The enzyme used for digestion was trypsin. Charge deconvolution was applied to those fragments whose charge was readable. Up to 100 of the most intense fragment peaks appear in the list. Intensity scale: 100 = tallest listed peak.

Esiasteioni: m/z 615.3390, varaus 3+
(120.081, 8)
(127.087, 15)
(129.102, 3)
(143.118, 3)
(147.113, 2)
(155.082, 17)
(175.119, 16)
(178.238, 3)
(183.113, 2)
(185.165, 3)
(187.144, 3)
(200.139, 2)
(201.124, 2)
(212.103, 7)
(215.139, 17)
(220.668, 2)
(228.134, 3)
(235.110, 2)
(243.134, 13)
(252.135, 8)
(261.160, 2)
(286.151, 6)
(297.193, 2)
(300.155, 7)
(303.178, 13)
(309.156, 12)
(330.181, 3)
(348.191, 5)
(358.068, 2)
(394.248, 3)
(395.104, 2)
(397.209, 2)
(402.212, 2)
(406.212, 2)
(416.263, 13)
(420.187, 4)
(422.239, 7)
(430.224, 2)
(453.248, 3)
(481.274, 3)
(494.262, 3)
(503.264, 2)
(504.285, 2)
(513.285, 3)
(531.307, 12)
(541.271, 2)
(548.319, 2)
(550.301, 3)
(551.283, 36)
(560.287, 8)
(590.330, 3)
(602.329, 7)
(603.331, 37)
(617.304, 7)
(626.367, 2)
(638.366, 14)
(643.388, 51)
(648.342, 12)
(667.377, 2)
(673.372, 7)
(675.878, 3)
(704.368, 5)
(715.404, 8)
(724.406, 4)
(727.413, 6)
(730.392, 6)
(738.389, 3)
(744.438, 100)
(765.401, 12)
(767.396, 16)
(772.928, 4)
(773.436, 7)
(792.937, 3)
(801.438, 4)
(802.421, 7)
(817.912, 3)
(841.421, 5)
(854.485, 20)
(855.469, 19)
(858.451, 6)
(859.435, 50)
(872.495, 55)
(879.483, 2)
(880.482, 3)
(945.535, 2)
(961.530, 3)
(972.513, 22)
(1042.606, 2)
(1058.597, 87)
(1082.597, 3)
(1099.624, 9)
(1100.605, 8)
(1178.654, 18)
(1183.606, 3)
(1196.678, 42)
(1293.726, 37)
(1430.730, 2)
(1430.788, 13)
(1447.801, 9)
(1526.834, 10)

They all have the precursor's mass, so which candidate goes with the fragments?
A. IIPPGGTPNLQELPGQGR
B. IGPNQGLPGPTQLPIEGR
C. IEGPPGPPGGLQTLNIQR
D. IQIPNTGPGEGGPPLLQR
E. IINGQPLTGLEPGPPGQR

It's C: IEGPPGPPGGLQTLNIQR.

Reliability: 99%
Marked peaks:
175.119	y1 +R
303.178	y2 +Q
416.263	y3 +I
643.388	y5 +LN
744.438	y6 +T
872.495	y7 +Q
1042.606	y9 +GL
1099.624	y10 +G
1196.678	y11 +P
1293.726	y12 +P
675.878	y13 2+ +G
1447.801	y14 +P
724.406	y14 2+
772.928	y15 2+ +P
801.438	y16 2+ +G
243.134	b2 +IE
300.155	b3 +G
397.209	b4 +P
494.262	b5 +P
551.283	b6 +G
648.342	b7 +P
859.435	b10 +PGG
972.513	b11 +L
286.151	y2-NH3
513.285	y4-NH3
626.367	y5-NH3
727.413	y6-NH3
854.485	y7-H2O
855.469	y7-NH3
1082.597	y10-NH3
1178.654	y11-H2O
590.330	y11-NH3 2+
638.366	y12-H2O 2+
1430.788	y14-NH3
715.404	y14-H2O 2+
1526.834	y15-H2O
792.937	y16-NH3 2+
841.421	b10-H2O
1183.606	b13-H2O
215.139	a2
127.087	int GP-CO
155.082	int GP
200.139	int LN-CO
212.103	int PGG
228.134	int LN
252.135	int GPP
309.156	int GPPG
406.212	int PGPPG
422.239	int PPGGL
453.248	int PGGLQ
503.264	int PPGPPG
550.301	int PPGGLQ